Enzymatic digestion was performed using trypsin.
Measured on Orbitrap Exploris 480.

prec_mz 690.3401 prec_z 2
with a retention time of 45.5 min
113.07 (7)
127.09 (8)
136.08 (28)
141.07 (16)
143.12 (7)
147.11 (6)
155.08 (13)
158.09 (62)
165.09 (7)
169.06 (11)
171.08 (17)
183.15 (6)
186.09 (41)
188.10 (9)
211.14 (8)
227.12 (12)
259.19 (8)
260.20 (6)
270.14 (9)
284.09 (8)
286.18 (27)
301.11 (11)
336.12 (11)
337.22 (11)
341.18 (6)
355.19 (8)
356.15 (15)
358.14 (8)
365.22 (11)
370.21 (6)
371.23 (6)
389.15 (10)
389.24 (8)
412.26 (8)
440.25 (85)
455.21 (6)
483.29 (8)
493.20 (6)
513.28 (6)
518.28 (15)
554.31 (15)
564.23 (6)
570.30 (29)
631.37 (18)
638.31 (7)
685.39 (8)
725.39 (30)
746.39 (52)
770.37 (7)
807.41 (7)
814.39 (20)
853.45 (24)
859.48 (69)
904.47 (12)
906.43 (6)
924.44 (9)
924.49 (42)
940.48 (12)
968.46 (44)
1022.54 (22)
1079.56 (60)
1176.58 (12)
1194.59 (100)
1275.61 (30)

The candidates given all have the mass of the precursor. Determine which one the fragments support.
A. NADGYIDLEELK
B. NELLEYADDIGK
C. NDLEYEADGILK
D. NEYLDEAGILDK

Best fit: A
The counts of b and y ions that match are 13 for A, 1 for B, 2 for C and 1 for D.

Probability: 99%
Interpreted peaks: 136.08 [imm. Y], 147.11 [y1], 158.09 [a2], 169.06 [b2-NH3], 186.09 [b2], 260.20 [y2], 284.09 [b3-NH3], 301.11 [b3], 336.12 [internal DGY], 358.14 [b4], 371.23 [y3-H2O], 389.24 [y3], 518.28 [y4], 631.37 [y5], 746.39 [y6], 859.48 [y7], 1022.54 [y8], 1079.56 [y9], 1176.58 [y10-H2O], 1194.59 [y10]